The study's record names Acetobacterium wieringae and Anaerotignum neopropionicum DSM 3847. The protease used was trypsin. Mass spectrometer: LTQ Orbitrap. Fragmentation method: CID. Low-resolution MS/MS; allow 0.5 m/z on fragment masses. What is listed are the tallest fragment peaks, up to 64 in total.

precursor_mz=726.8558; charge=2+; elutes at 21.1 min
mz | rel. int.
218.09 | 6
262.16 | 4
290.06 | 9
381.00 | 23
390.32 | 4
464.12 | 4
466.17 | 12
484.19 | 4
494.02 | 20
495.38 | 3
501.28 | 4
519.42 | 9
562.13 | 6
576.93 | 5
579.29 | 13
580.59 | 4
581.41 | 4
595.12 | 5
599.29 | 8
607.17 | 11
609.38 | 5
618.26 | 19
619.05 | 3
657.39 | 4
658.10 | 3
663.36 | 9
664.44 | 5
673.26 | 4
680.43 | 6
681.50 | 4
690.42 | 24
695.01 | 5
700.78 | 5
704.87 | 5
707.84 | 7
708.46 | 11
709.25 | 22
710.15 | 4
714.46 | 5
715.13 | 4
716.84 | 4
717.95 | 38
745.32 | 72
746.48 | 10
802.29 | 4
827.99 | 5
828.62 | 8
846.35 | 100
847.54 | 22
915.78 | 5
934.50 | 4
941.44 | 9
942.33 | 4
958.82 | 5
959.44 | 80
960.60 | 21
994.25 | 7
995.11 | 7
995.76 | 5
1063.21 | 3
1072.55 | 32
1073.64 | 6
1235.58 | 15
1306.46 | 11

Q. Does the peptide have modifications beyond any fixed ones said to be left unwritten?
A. Yes. Mods: carbamidomethylation on C2.

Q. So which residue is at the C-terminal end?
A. Lysine (K)

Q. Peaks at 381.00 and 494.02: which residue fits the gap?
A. Taking the difference yields 113.02, in agreement with leucine or isoleucine (L/I), residue mass 113.08.

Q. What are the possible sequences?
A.
* GC[+57.0215]YILTPEEKDK 99%

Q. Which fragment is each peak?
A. 218.09 -> b2, 262.16 -> y2, 381.00 -> b3, 390.32 -> y3, 466.17 -> a4, 494.02 -> b4, 501.28 -> y4-H2O, 519.42 -> y4, 579.29 -> a5, 607.17 -> b5, 618.26 -> y10++, 690.42 -> b6-H2O, 708.46 -> b6, 717.95 -> prec-H2O++, 745.32 -> y6, 746.48 -> y6 isotope, 846.35 -> y7, 847.54 -> y7 isotope, 934.50 -> b8, 941.44 -> y8-H2O, 959.44 -> y8, 960.60 -> y8 isotope, 1072.55 -> y9, 1073.64 -> y9 isotope, 1235.58 -> y10, 1306.46 -> b11

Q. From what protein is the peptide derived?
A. Aldehyde-alcohol dehydrogenase (adhE, A0A136WFY6, Anaerotignum neopropionicum), residues 284 to 295.

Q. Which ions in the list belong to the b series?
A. b2, b3, b4, b5, b6, b8 and b11.

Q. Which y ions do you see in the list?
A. y2, y3, y4, y6, y7, y8, y9 and y10.